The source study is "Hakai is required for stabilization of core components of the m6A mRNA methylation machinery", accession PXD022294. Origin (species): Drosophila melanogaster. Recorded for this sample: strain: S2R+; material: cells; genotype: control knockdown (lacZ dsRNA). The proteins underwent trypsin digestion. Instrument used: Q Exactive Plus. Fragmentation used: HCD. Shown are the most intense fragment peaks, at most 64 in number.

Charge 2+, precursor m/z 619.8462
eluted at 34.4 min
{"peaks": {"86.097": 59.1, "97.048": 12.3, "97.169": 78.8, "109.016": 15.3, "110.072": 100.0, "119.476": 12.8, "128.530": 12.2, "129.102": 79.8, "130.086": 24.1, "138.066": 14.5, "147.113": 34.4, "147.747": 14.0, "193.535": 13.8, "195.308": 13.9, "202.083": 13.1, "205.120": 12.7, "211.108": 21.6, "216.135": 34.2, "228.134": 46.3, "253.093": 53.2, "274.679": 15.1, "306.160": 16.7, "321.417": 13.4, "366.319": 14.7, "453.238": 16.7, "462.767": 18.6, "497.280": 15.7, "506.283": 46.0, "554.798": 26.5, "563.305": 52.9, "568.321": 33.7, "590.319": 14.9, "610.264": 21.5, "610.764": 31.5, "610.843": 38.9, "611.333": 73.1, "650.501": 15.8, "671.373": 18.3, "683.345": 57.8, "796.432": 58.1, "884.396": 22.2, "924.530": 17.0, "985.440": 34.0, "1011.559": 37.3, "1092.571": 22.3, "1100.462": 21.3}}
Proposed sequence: INSKLN(+0.98)GINHK, very strong, 99%
Formula: C53H91N17O17
Calculated monoisotopic mass: 1237.6779 Da
Mass error: -0.0 ppm
Intensity explained: 64%
Cleavages seen: 7 of 10
Marked peaks:
147.113,y_1
568.321,y_5
683.345,y_6
796.432,y_7
924.530,y_8
462.767,y_8++
1011.559,y_9
506.283,y_9++
563.305,y_10++
228.134,b_2
671.373,b_6
1092.571,b_10
129.102,y_1-H2O
130.086,y_1-NH3
497.280,y_9-H2O++
211.108,b_2-NH3
610.843,precursor-H2O++
611.333,precursor-NH3++
202.083,internal-NS
216.135,internal-SK
86.097,immonium L/I
110.072,immonium H